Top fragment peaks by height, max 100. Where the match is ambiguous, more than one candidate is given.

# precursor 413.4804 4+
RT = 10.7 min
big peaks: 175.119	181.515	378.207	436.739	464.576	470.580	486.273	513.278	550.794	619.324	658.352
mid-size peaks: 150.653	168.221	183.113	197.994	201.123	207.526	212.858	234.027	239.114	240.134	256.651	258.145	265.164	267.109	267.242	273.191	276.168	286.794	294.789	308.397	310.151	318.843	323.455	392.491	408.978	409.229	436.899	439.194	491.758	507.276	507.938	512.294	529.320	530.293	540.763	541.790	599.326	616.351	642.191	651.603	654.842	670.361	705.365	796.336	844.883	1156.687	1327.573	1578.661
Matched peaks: 175.119 is y(1) +R, 529.320 is y(4) +PTR, 265.164 is y(4)++, 616.351 is y(5) +S, 436.739 is y(8)++ +NAA, 486.273 is y(9)++ +V, 550.794 is y(10)++ +E, 619.324 is y(11)++ +H, 654.842 is y(12)++ +A, 436.899 is y(12)+++, 705.365 is y(13)++ +T, 470.580 is y(13)+++, 513.278 is y(14)+++ +K, 276.168 is b(5)++, 512.294 is y(4)-NH3, 256.651 is y(4)-NH3++, 599.326 is y(5)-NH3, 670.361 is y(6)-NH3, 541.790 is y(10)-H2O++, 408.978 is precursor-H2O++++, 409.229 is precursor-NH3++++, 239.114 is internal-HE-CO, 267.109 is internal-HE, 310.151 is internal-TAH, 439.194 is internal-TAHE
Rank 1: LKTAHEVNAASPTRR (prob. 0.99)
Precursor error: -2.2 ppm
Intensity explained: 58%
Cleavages seen: 10 of 14
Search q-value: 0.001
Measured neutral mass: 1649.892 Da

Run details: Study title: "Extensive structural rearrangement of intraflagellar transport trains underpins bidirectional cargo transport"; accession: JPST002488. Species: Chlamydomonas reinhardtii. Protease: trypsin. Acquired on Orbitrap Eclipse.